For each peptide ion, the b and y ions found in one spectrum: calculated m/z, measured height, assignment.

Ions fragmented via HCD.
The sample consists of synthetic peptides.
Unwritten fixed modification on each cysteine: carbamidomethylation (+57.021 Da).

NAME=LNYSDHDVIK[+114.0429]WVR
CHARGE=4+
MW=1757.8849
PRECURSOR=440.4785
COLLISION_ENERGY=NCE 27
peak_mz|RelativeIntensity|annotation
175.119|26|y1
228.134|29|b2
274.187|32|y2
351.706|13|y4 2+
408.248|8|y5 2+
460.267|100|y3
495.909|4|b11 3+
511.260|8|y11 3+
583.825|11|y8 2+
641.339|11|y9 2+
684.855|46|y10 2+
702.405|32|y4
743.360|5|b11 2+
766.386|27|y11 2+
815.489|9|y5
914.557|5|y6
944.411|12|b8
1029.584|5|y7
1057.495|4|b9
$$$$

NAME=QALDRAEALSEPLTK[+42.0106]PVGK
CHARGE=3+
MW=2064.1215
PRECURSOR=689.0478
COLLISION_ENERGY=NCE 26
peak_mz|RelativeIntensity|annotation
147.113|8|y1
204.134|11|y2
313.187|3|b3
336.208|2|y6 2+
400.255|26|y4
428.214|12|b4
441.276|97|y8 2+
484.762|8|b9 2+
528.278|7|b10 2+
570.361|9|y5
592.799|3|b11 2+
641.325|7|b12 2+
671.409|30|y6
784.493|8|y7
855.432|14|b8
881.545|100|y8
933.520|11|y17 2+
968.516|13|b9
1010.588|8|y9
1055.548|8|b10
1097.620|15|y10
1184.591|37|b11
$$$$

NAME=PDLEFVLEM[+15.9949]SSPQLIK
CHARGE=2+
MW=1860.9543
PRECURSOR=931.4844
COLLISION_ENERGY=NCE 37
peak_mz|RelativeIntensity|annotation
147.113|11|y1
213.087|100|b2
260.197|8|y2
326.171|52|b3
373.281|10|y3
455.214|48|b4
501.340|1|y4
598.392|50|y5
602.282|27|b5
685.424|10|y6
701.350|11|b6
772.456|9|y7
814.435|1|b7
919.492|5|y8
943.477|3|b8
1048.534|8|y9
1161.618|10|y10
1260.687|4|y11
1407.755|1|y12
$$$$